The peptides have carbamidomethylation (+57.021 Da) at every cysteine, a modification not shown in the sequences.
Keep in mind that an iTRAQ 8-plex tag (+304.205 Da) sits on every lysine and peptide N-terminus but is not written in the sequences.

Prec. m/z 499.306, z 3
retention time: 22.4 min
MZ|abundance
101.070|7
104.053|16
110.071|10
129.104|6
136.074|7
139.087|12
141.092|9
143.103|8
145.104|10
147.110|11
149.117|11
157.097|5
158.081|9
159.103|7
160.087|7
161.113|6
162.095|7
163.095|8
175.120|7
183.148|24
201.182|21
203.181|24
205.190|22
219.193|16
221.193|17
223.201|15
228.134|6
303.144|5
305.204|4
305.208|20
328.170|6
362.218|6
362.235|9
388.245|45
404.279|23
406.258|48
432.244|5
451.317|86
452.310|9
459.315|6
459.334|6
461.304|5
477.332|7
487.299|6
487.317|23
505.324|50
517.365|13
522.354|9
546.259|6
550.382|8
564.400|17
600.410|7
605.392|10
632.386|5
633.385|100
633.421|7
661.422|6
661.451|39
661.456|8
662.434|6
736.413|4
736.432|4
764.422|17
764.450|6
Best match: TVQMAPIK [0.99]
Protein match: Mucin 2, oligomeric mucus/gel-forming (A0ABI7W546)
Measured neutral mass: 1494.896 Da
Peak annotations: 101.070 (imm. Q), 104.053 (imm. M), 228.134 (int. VQ), 406.258 (b1), 451.317 (y1), 477.332 (a2), 487.317 (b2-18), 505.324 (b2), 564.400 (y2), 605.392 (a3), 633.385 (b3), 661.456 (y3), 736.432 (a4), 764.422 (b4)

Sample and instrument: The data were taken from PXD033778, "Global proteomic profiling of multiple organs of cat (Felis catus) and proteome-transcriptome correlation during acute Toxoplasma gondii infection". This one is from Felis catus. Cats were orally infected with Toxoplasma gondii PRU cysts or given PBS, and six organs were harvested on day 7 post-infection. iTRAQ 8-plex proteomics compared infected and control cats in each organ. Sample details: time: 7 days post-infection. enzyme=trypsin. Run on TripleTOF 5600.